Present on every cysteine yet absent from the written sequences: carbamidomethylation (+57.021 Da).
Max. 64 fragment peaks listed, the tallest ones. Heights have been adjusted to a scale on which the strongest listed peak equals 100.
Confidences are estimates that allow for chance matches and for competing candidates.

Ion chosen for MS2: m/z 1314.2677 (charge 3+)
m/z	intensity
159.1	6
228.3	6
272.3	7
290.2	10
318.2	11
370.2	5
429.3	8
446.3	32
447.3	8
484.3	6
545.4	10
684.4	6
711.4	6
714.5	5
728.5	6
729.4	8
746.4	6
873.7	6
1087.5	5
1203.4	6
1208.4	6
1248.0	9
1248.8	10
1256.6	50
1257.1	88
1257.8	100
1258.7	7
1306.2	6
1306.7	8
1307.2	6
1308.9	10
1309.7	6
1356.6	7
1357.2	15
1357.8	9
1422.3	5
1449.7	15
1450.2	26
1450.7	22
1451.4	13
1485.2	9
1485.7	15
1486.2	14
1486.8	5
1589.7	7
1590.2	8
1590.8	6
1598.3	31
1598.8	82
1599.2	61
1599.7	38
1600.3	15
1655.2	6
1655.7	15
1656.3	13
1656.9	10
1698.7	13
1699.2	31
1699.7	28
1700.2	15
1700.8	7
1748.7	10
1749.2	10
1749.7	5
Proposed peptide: WMQVSNPEAGETVPGGQAQTGASTESGRQEWSSTHPR
Probability correct: 90%
Also possible: none close
Modified residues: none | Formula: C164H250N52O60S | Theoretical neutral mass: 3939.7831 Da | Matched intensity: 39% | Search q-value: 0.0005 | Protein match: Cornulin (CRNN, Q9UBG3) | Location: 387-423 | Species: Homo sapiens | Residues whose order the peaks leave open: W1-M2, P7-E8, G10-E11, V13-P14, G15-E25, S26-W31, S32-H35, P36-R37
Assignments: 272.3 y_2, 684.4 y_6, 714.5 y_12 2+, 1208.4 y_23 2+, 1306.2 y_25 2+, 1356.6 y_26 2+, 1449.7 y_28 2+, 1485.2 y_29 2+, 1598.3 y_31 2+, 1655.7 y_32 2+, 1699.2 y_33 2+, 1748.7 y_34 2+, 318.2 b_2, 446.3 b_3, 545.4 b_4, 746.4 b_6, 1257.8 b_25 2+, 429.3 b_3-NH3, 728.5 b_6-H2O, 729.4 b_6-NH3, 1248.8 b_25-H2O 2+, 290.2 a_2, 1256.6 y_24 2+ or b_36 3+, 447.3 b_3 M+1

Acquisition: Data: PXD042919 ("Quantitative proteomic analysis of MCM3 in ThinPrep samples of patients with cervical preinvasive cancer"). The sample was sourced from Homo sapiens. Sample details: material: cervical cytology cells (ThinPrep liquid-based sample); method: Orbitrap Fusion Lumos, DDA. Proteins were digested with trypsin. Fragment masses are of low resolution, good to about 0.5 m/z.